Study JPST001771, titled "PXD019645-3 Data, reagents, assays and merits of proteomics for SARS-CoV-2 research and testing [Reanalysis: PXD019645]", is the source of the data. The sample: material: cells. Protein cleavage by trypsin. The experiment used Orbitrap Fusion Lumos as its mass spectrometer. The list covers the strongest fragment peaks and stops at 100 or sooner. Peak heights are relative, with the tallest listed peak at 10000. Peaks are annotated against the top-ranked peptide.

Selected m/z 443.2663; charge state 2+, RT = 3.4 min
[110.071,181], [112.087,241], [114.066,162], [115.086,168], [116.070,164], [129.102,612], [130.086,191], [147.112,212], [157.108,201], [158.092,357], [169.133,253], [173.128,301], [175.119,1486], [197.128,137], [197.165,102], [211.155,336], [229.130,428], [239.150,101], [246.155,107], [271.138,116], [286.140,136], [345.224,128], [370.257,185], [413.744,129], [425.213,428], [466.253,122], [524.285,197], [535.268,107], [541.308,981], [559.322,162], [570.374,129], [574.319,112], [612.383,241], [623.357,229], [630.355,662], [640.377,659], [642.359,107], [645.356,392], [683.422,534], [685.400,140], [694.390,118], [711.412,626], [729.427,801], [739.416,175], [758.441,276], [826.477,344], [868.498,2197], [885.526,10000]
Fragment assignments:
* 885.526 = p
* 175.119 = y1
* 541.308 = b5
* 729.427 = y7
* 630.355 = y6
* 640.377 = b6
* 711.412 = b7
* 683.422 = a7
* 425.213 = b4-NH3
* 229.130 = y2-NH3
* 158.092 = y1-NH3
* 612.383 = a6
* 112.087 = Imm-R-NH3
* 157.108 = y1-H2O
* 524.285 = b5-NH3
* 559.322 = y5
* 286.140 = internal VAD
* 345.224 = y3
* 694.390 = b7-NH3
* 246.155 = y2
* 239.150 = b2-NH3
Top hit: RVADVVAR
Reliability: high, 99%
Modifications: none; Chemical formula: C37H68N14O11; Error: -1.3 ppm; Matched intensity: 71%; Backbone bonds with an ion: 6 of 7; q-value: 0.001; Stretches of unproven order: D4-V5